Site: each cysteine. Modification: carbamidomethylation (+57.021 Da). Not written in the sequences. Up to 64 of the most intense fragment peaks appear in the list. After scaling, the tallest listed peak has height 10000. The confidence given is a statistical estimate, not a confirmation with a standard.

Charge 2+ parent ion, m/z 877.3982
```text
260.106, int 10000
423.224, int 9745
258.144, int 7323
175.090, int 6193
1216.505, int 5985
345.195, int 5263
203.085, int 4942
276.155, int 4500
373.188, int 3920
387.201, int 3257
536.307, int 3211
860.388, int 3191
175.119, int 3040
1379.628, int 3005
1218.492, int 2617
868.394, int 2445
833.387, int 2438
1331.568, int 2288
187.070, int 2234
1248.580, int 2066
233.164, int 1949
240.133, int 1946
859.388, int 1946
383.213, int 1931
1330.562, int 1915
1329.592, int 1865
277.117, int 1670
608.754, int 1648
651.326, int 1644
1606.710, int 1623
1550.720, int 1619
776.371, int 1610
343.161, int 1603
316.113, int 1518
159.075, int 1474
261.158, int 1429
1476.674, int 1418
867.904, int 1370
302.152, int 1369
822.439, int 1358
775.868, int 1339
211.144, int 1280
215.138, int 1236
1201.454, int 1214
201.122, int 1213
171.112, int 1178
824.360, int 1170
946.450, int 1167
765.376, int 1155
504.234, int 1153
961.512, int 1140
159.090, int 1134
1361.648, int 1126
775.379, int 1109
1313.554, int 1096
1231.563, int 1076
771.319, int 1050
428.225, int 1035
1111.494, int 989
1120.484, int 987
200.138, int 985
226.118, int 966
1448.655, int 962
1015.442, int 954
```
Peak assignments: no assignments
Top candidate: no peptide assigned

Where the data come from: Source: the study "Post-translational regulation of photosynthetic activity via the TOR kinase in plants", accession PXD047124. The biological material was derived from Nicotiana benthamiana. Conditions of this sample: material: leaf; treatment: AZD-8055 (TOR inhibitor); dose: 10 µM. Digestion was done with trypsin. Mass spectrometer: Q Exactive. Fragmentation method: HCD.